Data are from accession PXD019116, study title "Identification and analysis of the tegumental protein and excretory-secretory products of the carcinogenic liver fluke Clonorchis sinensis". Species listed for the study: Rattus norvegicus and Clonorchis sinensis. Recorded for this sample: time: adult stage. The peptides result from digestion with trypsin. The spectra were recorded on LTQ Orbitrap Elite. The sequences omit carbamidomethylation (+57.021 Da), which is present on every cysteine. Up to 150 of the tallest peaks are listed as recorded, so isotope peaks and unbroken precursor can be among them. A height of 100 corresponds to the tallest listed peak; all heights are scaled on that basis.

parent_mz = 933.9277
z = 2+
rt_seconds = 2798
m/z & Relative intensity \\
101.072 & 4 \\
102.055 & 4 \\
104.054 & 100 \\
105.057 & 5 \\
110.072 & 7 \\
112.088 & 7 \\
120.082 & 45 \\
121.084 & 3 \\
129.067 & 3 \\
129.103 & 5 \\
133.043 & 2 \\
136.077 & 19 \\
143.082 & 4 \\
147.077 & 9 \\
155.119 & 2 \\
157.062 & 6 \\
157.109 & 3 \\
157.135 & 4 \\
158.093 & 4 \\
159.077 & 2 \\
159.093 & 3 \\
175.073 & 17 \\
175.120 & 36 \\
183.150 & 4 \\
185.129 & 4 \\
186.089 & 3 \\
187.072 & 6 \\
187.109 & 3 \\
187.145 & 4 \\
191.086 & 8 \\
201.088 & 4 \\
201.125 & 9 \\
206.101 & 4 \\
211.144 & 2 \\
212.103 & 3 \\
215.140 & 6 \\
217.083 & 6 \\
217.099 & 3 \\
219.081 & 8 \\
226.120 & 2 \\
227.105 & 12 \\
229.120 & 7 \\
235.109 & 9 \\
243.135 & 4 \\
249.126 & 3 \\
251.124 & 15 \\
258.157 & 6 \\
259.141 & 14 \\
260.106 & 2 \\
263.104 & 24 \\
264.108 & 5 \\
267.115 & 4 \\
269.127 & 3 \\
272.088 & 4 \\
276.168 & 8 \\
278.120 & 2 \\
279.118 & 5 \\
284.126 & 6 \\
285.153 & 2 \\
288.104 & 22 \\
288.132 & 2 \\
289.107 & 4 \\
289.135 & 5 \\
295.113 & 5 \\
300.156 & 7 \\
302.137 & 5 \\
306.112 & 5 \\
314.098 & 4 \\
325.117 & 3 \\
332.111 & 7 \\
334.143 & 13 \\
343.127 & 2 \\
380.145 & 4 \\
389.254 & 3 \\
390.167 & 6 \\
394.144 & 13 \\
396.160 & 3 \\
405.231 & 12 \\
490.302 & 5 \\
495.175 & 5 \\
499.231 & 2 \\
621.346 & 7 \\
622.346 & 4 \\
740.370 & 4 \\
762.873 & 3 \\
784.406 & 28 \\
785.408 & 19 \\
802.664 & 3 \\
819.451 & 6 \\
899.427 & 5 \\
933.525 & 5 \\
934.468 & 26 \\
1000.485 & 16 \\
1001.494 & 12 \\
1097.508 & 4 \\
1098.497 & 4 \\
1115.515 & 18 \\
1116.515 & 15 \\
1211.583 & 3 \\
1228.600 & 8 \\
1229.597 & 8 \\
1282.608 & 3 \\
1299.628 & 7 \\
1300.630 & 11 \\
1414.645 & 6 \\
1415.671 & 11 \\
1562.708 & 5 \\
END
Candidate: SSMFDALDTDYMTLTR
Confidence: 99%
Chemical formula: C79H123N19O29S2
Theoretical neutral mass: 1865.8176 Da
Mass error: +12.5 ppm
Bonds covered: 14 of 15
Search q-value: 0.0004
Source protein: Fructose-1,6-bisphosphatase (CSKR_102723, A0A8T1LTZ9)
Protein's organism: Clonorchis sinensis
Measured neutral mass: 1865.841 Da
Fragment annotation:
mz,ion
104.05,immonium M
105.06,immonium M iso1
112.09,immonium R-NH3
120.08,immonium F
121.08,immonium F iso1
136.08,immonium Y
147.08,a2
157.06,b2-H2O
157.11,y1-H2O
157.14,int. AL-CO
158.09,y1-NH3
159.08,int. DA-CO
175.07,b2
175.12,y1
185.13,int. AL
187.07,int. DA
187.15,int. TL-CO
191.09,int. SM-CO
201.13,int. LD-CO
215.14,int. TL
217.08,int. DT
219.08,int. SM
229.12,int. LD
235.11,int. FD-CO
251.12,int. MF-CO
258.16,y2-H2O
259.14,y2-NH3
263.10,int. FD
264.11,int. FD iso1
276.17,y2
278.12,a3
279.12,int. MF
288.10,b3-H2O
289.11,b3-H2O iso1
295.11,int. YM
300.16,int. DAL
306.11,b3
314.10,int. DTD-H2O
332.11,int. DTD
334.14,int. FDA
380.15,int. TDY
389.25,y3
394.14,int. MFD
396.16,int. YMT
490.30,y4
495.18,int. DTDY
621.35,y5
622.35,y5 iso1
784.41,y6
785.41,y6 iso1
899.43,y7
1000.49,y8
1001.49,y8 iso1
1097.51,y9-H2O
1098.50,y9-NH3
1115.52,y9
1116.52,y9 iso1
1211.58,y10-NH3
1228.60,y10
1229.60,y10 iso1
1282.61,y11-NH3
1299.63,y11
1300.63,y11 iso1
1414.65,y12